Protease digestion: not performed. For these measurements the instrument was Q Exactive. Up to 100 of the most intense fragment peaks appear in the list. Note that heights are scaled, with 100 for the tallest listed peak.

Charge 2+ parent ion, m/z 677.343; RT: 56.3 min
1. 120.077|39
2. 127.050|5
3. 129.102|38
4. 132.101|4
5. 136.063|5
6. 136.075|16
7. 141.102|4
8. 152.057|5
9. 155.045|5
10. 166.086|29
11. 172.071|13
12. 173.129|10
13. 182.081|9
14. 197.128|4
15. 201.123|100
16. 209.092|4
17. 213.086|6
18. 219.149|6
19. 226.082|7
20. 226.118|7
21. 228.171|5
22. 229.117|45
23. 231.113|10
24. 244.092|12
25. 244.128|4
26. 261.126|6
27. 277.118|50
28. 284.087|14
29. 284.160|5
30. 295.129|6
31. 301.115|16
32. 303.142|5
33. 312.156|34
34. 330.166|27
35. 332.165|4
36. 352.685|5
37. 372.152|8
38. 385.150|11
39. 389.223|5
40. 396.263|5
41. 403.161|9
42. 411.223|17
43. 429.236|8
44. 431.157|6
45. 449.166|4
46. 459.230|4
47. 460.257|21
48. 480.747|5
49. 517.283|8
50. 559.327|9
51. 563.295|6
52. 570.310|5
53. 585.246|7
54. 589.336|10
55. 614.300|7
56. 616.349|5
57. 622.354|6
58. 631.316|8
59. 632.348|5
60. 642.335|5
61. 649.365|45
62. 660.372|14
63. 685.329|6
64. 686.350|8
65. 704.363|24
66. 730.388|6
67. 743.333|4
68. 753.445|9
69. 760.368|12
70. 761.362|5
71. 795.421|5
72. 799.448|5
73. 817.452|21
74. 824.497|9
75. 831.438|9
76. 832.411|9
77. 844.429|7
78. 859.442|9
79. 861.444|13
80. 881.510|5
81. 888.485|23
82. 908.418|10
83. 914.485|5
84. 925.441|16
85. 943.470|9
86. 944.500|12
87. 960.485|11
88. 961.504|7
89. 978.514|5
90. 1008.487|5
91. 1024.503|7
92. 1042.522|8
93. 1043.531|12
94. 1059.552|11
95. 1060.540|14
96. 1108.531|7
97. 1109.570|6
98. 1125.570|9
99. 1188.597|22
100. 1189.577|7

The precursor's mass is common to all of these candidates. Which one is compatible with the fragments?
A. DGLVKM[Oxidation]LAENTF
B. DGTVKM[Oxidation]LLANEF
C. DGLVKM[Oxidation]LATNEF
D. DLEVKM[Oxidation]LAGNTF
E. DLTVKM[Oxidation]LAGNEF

E, namely DLTVKM[Oxidation]LAGNEF. Matched ions (b and y): 2 for A, 4 for B, 4 for C, 5 for D and 15 for E.

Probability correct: 99%
Ions assigned:
a2	201.123
y2-H2O	277.118
b2	229.117
b3-H2O	312.156
y1	166.086
b3	330.166
b6	704.363
b8	888.485
b11	1188.597
int(KM[Oxidation]LA)	460.257
b7	817.452
b4-H2O	411.223
y8	925.441
int(GNE)	301.115
y8-CH4SO	861.444
int(GN)	172.071
int(NE)	244.092
b10	1059.552
y8-NH3	908.418
b7-CH4SO	753.445
y10	1125.570
int(AGNE)	372.152
b6-H2O	686.350
b4	429.236
b10-NH3	1042.522
y9	1024.503
y10-NH3	1108.531
int(NE-H2O)	226.082
int(M[Oxidation]L)	261.126
y2	295.129
y10^2	563.295
b7-H2O	799.448
b9-CH4SO	881.510
int(KM[Oxidation]L)	389.223
b6^2	352.685
int(VK)	228.171
int(M[Oxidation]LA)	332.165
y4-NH3	449.166